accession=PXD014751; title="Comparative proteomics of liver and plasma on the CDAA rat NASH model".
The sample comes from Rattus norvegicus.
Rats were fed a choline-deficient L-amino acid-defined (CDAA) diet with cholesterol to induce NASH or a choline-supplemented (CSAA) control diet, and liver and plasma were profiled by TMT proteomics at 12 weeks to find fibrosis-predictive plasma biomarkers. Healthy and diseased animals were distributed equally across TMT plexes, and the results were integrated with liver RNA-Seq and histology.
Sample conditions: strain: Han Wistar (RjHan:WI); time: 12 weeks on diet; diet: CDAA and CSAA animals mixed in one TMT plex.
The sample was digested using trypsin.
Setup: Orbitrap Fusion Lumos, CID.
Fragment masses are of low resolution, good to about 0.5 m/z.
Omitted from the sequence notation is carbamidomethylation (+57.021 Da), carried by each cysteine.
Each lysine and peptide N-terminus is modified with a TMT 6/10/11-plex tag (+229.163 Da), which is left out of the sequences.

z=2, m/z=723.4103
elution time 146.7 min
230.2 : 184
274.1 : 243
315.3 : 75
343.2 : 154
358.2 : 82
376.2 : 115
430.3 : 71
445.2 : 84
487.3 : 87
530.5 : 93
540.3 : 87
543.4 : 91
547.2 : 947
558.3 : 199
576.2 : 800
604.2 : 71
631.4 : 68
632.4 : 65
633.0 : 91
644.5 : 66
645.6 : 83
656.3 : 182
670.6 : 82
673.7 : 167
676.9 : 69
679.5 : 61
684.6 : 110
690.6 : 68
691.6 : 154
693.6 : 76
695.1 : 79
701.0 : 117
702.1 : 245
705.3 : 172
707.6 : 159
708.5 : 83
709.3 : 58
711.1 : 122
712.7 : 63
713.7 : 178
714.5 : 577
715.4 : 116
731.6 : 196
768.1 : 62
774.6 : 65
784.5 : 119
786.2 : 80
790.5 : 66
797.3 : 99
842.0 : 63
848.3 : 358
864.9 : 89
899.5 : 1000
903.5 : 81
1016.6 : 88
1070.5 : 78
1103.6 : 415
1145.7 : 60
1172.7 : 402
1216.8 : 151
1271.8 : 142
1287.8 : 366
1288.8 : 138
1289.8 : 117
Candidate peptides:
#1 LSLLQDSGEVR	0.99
Monoisotopic mass: 1444.8088 Da
Precursor error: -1.9 ppm
Intensity explained: 41%
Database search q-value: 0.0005
Annotated peaks: 274.1 y2; 315.3 a1; 343.2 b1; 430.3 b2; 543.4 b3; 547.2 y5; 656.3 b4; 714.5 parent-H2O 2+; 784.5 b5; 790.5 y7; 899.5 b6; 903.5 y8; 1016.6 y9; 1103.6 y10; 1172.7 b9